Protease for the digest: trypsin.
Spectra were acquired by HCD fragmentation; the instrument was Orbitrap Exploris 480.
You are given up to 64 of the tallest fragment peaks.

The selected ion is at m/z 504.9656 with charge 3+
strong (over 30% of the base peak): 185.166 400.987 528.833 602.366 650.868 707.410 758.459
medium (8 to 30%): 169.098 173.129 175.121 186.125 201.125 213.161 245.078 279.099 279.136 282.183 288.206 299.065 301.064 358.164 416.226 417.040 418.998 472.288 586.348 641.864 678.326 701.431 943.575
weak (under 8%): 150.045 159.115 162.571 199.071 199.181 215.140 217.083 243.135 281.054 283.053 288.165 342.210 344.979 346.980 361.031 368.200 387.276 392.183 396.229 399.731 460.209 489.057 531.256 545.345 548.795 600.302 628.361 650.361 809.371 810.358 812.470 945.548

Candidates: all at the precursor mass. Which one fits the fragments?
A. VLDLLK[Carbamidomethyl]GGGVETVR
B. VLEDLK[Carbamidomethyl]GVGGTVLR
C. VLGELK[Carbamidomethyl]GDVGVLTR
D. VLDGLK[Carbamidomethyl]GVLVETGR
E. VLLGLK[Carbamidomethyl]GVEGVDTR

B, peptide VLEDLK[Carbamidomethyl]GVGGTVLR.

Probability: 0.90
Fragment ions: 175.121: y1+, 288.206: y2+, 387.276: y3+, 545.345: y5+, 602.366: y6+, 701.431: y7+, 758.459: y8+, 943.575: y9+, 472.288: y9++, 528.833: y10++, 586.348: y11++, 650.868: y12++, 707.410: y13++, 213.161: b2+, 641.864: y12-H2O++, 185.166: a2+, 173.129: int TV-CO, 201.125: int TV, 215.140: int LE-CO, 217.083: int ED-CO, 243.135: int LE, 245.078: int ED, 358.164: int LED